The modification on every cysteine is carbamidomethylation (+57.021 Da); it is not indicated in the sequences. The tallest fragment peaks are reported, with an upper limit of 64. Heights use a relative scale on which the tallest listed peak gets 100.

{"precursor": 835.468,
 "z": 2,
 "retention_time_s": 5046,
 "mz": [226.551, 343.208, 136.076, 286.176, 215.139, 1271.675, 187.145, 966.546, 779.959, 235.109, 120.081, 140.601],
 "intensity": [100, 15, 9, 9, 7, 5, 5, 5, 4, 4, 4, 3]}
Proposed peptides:
- TLALAYAANLPLDPAR | 90%
Modified residues: none
Formula: C76H124N20O22
Calculated monoisotopic mass: 1668.9199 Da
Intensity explained: 32%
Cleavages seen: 5 of 15
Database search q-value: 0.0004
Protein: Calcium-transporting ATPase (FOMPIDRAFT_102065, S8F232)
Protein positions: 555-570
Neutral mass: 1668.921 Da
Identified fragments: 343.208: y3, 136.076: Imm-Y, 286.176: b3, 215.139: b2, 1271.675: y12, 187.145: a2, 966.546: y9

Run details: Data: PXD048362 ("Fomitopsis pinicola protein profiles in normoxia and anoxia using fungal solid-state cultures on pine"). Organism: Fomitopsis pinicola. The protease used was trypsin. Spectrometer: Orbitrap Exploris 480.